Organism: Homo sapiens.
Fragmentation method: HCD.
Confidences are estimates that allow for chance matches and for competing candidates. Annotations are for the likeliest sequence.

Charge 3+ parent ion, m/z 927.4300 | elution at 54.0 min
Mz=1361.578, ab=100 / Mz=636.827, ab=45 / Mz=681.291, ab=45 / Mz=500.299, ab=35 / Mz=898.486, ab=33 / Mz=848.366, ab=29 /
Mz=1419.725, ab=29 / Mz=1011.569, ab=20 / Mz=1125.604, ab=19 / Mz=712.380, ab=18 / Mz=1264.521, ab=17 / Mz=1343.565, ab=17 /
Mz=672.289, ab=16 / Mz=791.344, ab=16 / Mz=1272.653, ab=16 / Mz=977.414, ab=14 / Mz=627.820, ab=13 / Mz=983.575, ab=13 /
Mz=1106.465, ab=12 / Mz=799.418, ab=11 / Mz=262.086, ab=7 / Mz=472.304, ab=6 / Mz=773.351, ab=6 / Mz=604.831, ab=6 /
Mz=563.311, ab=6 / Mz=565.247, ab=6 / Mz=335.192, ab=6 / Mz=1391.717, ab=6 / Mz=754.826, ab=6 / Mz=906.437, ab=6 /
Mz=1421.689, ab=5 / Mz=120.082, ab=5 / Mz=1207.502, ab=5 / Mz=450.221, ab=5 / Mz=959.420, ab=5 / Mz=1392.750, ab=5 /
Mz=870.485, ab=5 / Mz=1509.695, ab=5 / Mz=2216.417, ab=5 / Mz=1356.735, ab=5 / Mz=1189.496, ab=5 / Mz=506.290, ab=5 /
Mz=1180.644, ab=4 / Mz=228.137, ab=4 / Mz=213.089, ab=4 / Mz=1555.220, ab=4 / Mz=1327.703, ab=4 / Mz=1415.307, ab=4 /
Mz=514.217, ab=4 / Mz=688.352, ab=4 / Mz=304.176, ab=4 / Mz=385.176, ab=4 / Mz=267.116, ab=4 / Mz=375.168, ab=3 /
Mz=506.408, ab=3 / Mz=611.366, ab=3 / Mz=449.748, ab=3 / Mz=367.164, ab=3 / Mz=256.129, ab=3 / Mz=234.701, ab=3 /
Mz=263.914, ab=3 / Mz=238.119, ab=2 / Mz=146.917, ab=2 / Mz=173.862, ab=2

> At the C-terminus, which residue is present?
Lysine, i.e. K.

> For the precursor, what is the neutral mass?
Take the m/z, subtract 1.00728, multiply what remains by 3, and you get 2779.268 Da.

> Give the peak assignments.
- 335.19: y3 +STK
- 450.22: y4 +D
- 565.25: y5 +D
- 791.34: y7 +PE
- 848.37: y8 +G
- 977.41: y9 +E
- 1106.47: y10 +E
- 1207.50: y11 +T
- 1264.52: y12 +G
- 1361.58: y13 +P
- 681.29: y13^2
- 754.83: y14^2 +F
- 304.18: b2 +RF
- 500.30: b4 +PV
- 712.38: b6 +PD
- 799.42: b7 +S
- 898.49: b8 +V
- 449.75: b8^2
- 1011.57: b9 +L
- 506.29: b9^2
- 1125.60: b10 +N
- 563.31: b10^2
- 1272.65: b11 +M(ox)
- 636.83: b11^2
- 1419.73: b12 +F
- 1189.50: y11-H2O
- 1343.57: y13-H2O
- 672.29: y13-H2O^2
- 627.82: b11-H2O^2
- 472.30: a4
- 870.49: a8
- 983.58: a9
- 1391.72: a12
- 213.09: PD internal
- 228.14: LN internal
- 238.12: PGT-H2O internal
- 256.13: PGT internal
- 262.09: NM(ox) internal
- 385.18: PGTE internal
- 514.22: PGTEE internal
- 120.08: imm F

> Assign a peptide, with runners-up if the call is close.
- RFPVPDSVLNM(ox)FPGTEEGPEDDSTK [0.99]